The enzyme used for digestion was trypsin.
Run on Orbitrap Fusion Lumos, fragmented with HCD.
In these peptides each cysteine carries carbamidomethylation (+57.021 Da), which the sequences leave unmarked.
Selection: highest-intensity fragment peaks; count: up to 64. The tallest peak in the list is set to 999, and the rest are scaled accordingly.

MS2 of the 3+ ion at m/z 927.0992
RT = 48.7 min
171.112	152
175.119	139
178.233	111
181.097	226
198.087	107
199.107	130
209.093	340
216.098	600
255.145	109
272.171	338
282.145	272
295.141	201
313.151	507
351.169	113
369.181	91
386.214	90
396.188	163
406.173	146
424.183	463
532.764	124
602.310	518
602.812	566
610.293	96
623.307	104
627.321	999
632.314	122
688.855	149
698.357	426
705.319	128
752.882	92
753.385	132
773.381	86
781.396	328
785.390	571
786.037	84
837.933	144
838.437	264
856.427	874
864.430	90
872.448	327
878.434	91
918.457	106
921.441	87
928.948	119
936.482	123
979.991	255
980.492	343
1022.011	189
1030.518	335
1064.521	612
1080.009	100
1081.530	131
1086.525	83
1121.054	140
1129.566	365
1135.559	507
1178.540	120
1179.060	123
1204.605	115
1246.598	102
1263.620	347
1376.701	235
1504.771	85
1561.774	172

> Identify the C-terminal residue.
Residue: arginine (R).

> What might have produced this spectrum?
(-17.03)-QPSQPTTSQS(+79.97)LGQLQAHAASAPGSNPR
Reliability: 0.98
Other contenders: none close

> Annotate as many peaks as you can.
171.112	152 LG internal
175.119	139 y1
178.233	111 unknown
181.097	226 a2
198.087	107 SQ-H2O internal
199.107	130 PT internal
209.093	340 b2
216.098	600 SQ internal
255.145	109 y2-NH3
272.171	338 y2
282.145	272 unknown
295.141	201 PSQ-H2O internal
313.151	507 PSQ internal
351.169	113 unknown
369.181	91 unknown
386.214	90 y3
396.188	163 a4
406.173	146 b4-H2O
424.183	463 b4
532.764	124 y11²⁺
602.310	518 unknown
602.812	566 unknown
610.293	96 y6-NH3
623.307	104 y13-H2O²⁺
627.321	999 y6
632.314	122 y13²⁺
688.855	149 y14²⁺
698.357	426 y7
705.319	128 b7-H2O
752.882	92 y15²⁺
753.385	132 y15²⁺ 13C
773.381	86 unknown
781.396	328 y16²⁺
785.390	571 y8
786.037	84 unknown
837.933	144 y17²⁺
838.437	264 y17²⁺ 13C
856.427	874 y9
864.430	90 unknown
872.448	327 y18-H3PO4²⁺
878.434	91 unknown
918.457	106 unknown
921.441	87 y18²⁺
928.948	119 unknown
936.482	123 y19-H3PO4²⁺
979.991	255 y20-H3PO4²⁺
980.492	343 y20-H3PO4²⁺ 13C
1022.011	189 unknown
1030.518	335 y21-H3PO4²⁺
1064.521	612 y11
1080.009	100 unknown
1081.530	131 unknown
1086.525	83 unknown
1121.054	140 unknown
1129.566	365 y23-H3PO4²⁺
1135.559	507 y12
1178.540	120 unknown
1179.060	123 unknown
1204.605	115 unknown
1246.598	102 y13-NH3
1263.620	347 y13
1376.701	235 y14
1504.771	85 y15
1561.774	172 y16

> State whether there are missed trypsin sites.
The peptide contains none.